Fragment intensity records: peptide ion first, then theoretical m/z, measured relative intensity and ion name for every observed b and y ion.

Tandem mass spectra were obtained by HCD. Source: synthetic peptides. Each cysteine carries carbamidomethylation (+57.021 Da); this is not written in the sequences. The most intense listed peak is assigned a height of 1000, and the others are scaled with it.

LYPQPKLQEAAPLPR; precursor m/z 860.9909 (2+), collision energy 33
m/z 175.119 (I=20) <y1>,
m/z 272.172 (I=40) <y2>,
m/z 277.155 (I=80) <b2>,
m/z 374.207 (I=20) <b3>,
m/z 482.309 (I=100) <y4>,
m/z 502.266 (I=10) <b4>,
m/z 553.346 (I=70) <y5>,
m/z 561.835 (I=50) <y10(2+)>,
m/z 610.362 (I=740) <y11(2+)>,
m/z 624.383 (I=140) <y6>,
m/z 674.391 (I=30) <y12(2+)>,
m/z 722.917 (I=640) <y13(2+)>,
m/z 753.425 (I=120) <y7>,
m/z 804.449 (I=140) <y14(2+)>,
m/z 881.484 (I=190) <y8>,
m/z 994.568 (I=270) <y9>,
m/z 1122.663 (I=80) <y10>,
m/z 1219.716 (I=1000) <y11>,
m/z 1347.774 (I=50) <y12>,
m/z 1444.827 (I=190) <y13>

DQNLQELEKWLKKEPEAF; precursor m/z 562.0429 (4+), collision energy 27
m/z 166.086 (I=512) <y1>,
m/z 237.123 (I=140) <y2>,
m/z 244.093 (I=372) <b2>,
m/z 358.136 (I=70) <b3>,
m/z 463.219 (I=23) <y4>,
m/z 471.220 (I=58) <b4>,
m/z 506.617 (I=47) <y12(3+)>,
m/z 549.631 (I=105) <y13(3+)>,
m/z 574.311 (I=23) <y9(2+)>,
m/z 592.317 (I=128) <y14(3+)>,
m/z 630.012 (I=221) <y15(3+)>,
m/z 638.358 (I=58) <y10(2+)>,
m/z 668.026 (I=1000) <y16(3+)>,
m/z 670.349 (I=23) <b16(3+)>,
m/z 694.029 (I=58) <b17(3+)>,
m/z 699.357 (I=35) <b11(2+)>,
m/z 702.880 (I=70) <y11(2+)>,
m/z 710.713 (I=23) <y17(3+)>,
m/z 728.321 (I=23) <b6>,
m/z 759.422 (I=70) <y12(2+)>,
m/z 823.943 (I=128) <y13(2+)>,
m/z 887.972 (I=93) <y14(2+)>

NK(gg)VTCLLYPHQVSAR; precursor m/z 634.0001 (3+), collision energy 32
m/z 175.119 (I=50) <y1>,
m/z 246.156 (I=10) <y2>,
m/z 333.188 (I=40) <y3>,
m/z 349.191 (I=180) <y6(2+)>,
m/z 357.188 (I=200) <b2>,
m/z 397.717 (I=260) <y7(2+)>,
m/z 432.257 (I=80) <y4>,
m/z 456.257 (I=100) <b3>,
m/z 479.249 (I=80) <y8(2+)>,
m/z 535.791 (I=20) <y9(2+)>,
m/z 557.304 (I=10) <b4>,
m/z 560.315 (I=190) <y5>,
m/z 592.333 (I=20) <y10(2+)>,
m/z 672.348 (I=60) <y11(2+)>,
m/z 697.374 (I=130) <y6>,
m/z 717.335 (I=40) <b5>,
m/z 722.872 (I=120) <y12(2+)>,
m/z 772.406 (I=80) <y13(2+)>,
m/z 794.427 (I=1000) <y7>,
m/z 830.419 (I=70) <b6>,
m/z 893.475 (I=10) <y14(2+)>,
m/z 943.503 (I=50) <b7>,
m/z 957.490 (I=350) <y8>,
m/z 1070.574 (I=160) <y9>,
m/z 1106.566 (I=10) <b8>,
m/z 1183.658 (I=60) <y10>,
m/z 1343.689 (I=20) <y11>,
m/z 1444.737 (I=10) <y12>

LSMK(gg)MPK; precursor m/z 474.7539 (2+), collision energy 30
m/z 147.113 (I=100) <y1>,
m/z 201.123 (I=270) <b2>,
m/z 244.166 (I=360) <y2>,
m/z 374.696 (I=100) <y5(2+)>,
m/z 375.206 (I=270) <y3>,
m/z 418.212 (I=50) <y6(2+)>,
m/z 574.302 (I=30) <b4>,
m/z 617.344 (I=330) <y4>,
m/z 748.384 (I=570) <y5>,
m/z 802.395 (I=10) <b6>,
m/z 835.416 (I=1000) <y6>

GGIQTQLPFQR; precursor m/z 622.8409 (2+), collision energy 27
m/z 175.119 (I=60) <y1>,
m/z 228.134 (I=140) <b3>,
m/z 303.178 (I=30) <y2>,
m/z 356.193 (I=90) <b4>,
m/z 450.246 (I=40) <y3>,
m/z 457.241 (I=70) <b5>,
m/z 509.277 (I=70) <y8(2+)>,
m/z 547.299 (I=1000) <y4>,
m/z 565.819 (I=20) <y9(2+)>,
m/z 585.299 (I=50) <b6>,
m/z 660.383 (I=390) <y5>,
m/z 698.383 (I=120) <b7>,
m/z 788.441 (I=290) <y6>,
m/z 889.489 (I=520) <y7>,
m/z 1017.548 (I=150) <y8>

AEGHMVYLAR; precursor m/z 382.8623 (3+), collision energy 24
m/z 175.119 (I=290) <y1>,
m/z 201.087 (I=160) <b2>,
m/z 246.156 (I=500) <y2>,
m/z 263.608 (I=50) <b5(2+)>,
m/z 359.240 (I=680) <y3>,
m/z 395.167 (I=140) <b4>,
m/z 445.239 (I=380) <y7(2+)>,
m/z 473.750 (I=920) <y8(2+)>,
m/z 522.303 (I=1000) <y4>,
m/z 526.208 (I=100) <b5>,
m/z 538.271 (I=600) <y9(2+)>,
m/z 621.372 (I=600) <y5>,
m/z 625.276 (I=220) <b6>,
m/z 752.412 (I=880) <y6>,
m/z 788.340 (I=60) <b7>

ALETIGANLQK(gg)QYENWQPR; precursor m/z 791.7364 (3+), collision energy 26
m/z 175.119 (I=20) <y1>,
m/z 185.128 (I=310) <b2>,
m/z 272.172 (I=300) <y2>,
m/z 314.171 (I=90) <b3>,
m/z 400.230 (I=110) <y3>,
m/z 415.219 (I=180) <b4>,
m/z 528.303 (I=70) <b5>,
m/z 586.310 (I=60) <y4>,
m/z 681.831 (I=100) <y9(2+)>,
m/z 700.353 (I=140) <y5>,
m/z 745.860 (I=80) <y10(2+)>,
m/z 802.402 (I=70) <y11(2+)>,
m/z 829.395 (I=190) <y6>,
m/z 859.424 (I=180) <y12(2+)>,
m/z 883.488 (I=40) <b9>,
m/z 894.942 (I=110) <y13(2+)>,
m/z 923.453 (I=1000) <y14(2+)>,
m/z 979.995 (I=330) <y15(2+)>,
m/z 992.458 (I=220) <y7>,
m/z 1011.547 (I=30) <b10>,
m/z 1030.519 (I=340) <y16(2+)>,
m/z 1095.040 (I=300) <y17(2+)>,
m/z 1120.517 (I=180) <y8>,
m/z 1362.655 (I=80) <y9>,
m/z 1490.714 (I=40) <y10>

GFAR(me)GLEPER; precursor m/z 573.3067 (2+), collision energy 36
m/z 175.119 (I=870) <y1>,
m/z 205.097 (I=290) <b2>,
m/z 276.134 (I=90) <b3>,
m/z 304.162 (I=10) <y2>,
m/z 401.214 (I=760) <y3>,
m/z 421.730 (I=40) <b8(2+)>,
m/z 435.743 (I=10) <y7(2+)>,
m/z 446.251 (I=70) <b4>,
m/z 471.262 (I=40) <y8(2+)>,
m/z 486.251 (I=40) <b9(2+)>,
m/z 503.272 (I=30) <b5>,
m/z 530.257 (I=120) <y4>,
m/z 616.357 (I=110) <b6>,
m/z 643.341 (I=90) <y5>,
m/z 700.362 (I=670) <y6>,
m/z 745.399 (I=1000) <b7>,
m/z 842.452 (I=20) <b8>,
m/z 971.495 (I=340) <b9>

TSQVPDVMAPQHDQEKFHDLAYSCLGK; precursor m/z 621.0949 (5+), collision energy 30
m/z 147.113 (I=138) <y1>,
m/z 189.087 (I=138) <b2>,
m/z 204.134 (I=195) <y2>,
m/z 317.146 (I=299) <b3>,
m/z 317.218 (I=80) <y3>,
m/z 416.214 (I=506) <b4>,
m/z 477.249 (I=69) <y4>,
m/z 564.281 (I=184) <y5>,
m/z 582.279 (I=138) <y10(2+)>,
m/z 628.294 (I=241) <b6>,
m/z 649.972 (I=92) <y16(3+)>,
m/z 655.814 (I=46) <y11(2+)>,
m/z 692.658 (I=23) <y17(3+)>,
m/z 719.861 (I=46) <y12(2+)>,
m/z 725.009 (I=1000) <y18(3+)>,
m/z 727.362 (I=529) <b7>,
m/z 748.688 (I=517) <y19(3+)>,
m/z 784.382 (I=57) <y13(2+)>,
m/z 792.374 (I=310) <b21(3+)>,
m/z 798.381 (I=230) <y7>,
m/z 825.391 (I=149) <y21(3+)>,
m/z 848.412 (I=46) <y14(2+)>,
m/z 858.403 (I=57) <b8>,
m/z 863.734 (I=103) <y22(3+)>,
m/z 896.084 (I=138) <y23(3+)>,
m/z 896.420 (I=149) <b16(2+)>,
m/z 905.925 (I=92) <y15(2+)>,
m/z 911.466 (I=138) <y8>,
m/z 929.440 (I=23) <b9>,
m/z 974.455 (I=172) <y16(2+)>,
m/z 1026.492 (I=149) <y9>,
m/z 1038.484 (I=23) <y17(2+)>,
m/z 1087.010 (I=161) <y18(2+)>,
m/z 1122.529 (I=46) <y19(2+)>,
m/z 1163.551 (I=69) <y10>

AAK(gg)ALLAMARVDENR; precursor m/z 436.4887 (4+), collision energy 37
m/z 143.081 (I=90) <b2>,
m/z 175.119 (I=250) <y1>,
m/z 289.162 (I=250) <y2>,
m/z 385.219 (I=240) <b3>,
m/z 418.204 (I=270) <y3>,
m/z 430.223 (I=220) <y7(2+)>,
m/z 456.257 (I=160) <b4>,
m/z 495.743 (I=530) <y8(2+)>,
m/z 531.261 (I=1000) <y9(2+)>,
m/z 533.231 (I=130) <y4>,
m/z 569.341 (I=190) <b5>,
m/z 587.803 (I=440) <y10(2+)>,
m/z 632.300 (I=180) <y5>,
m/z 679.864 (I=130) <y12(2+)>,
m/z 682.425 (I=50) <b6>

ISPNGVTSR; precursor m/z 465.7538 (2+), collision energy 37
m/z 175.119 (I=130) <y1>,
m/z 201.123 (I=120) <b2>,
m/z 262.151 (I=80) <y2>,
m/z 363.199 (I=410) <y3>,
m/z 365.696 (I=290) <y7(2+)>,
m/z 409.212 (I=30) <y8(2+)>,
m/z 462.267 (I=100) <y4>,
m/z 469.241 (I=10) <b5>,
m/z 519.289 (I=690) <y5>,
m/z 633.331 (I=1000) <y6>,
m/z 730.384 (I=690) <y7>,
m/z 817.416 (I=160) <y8>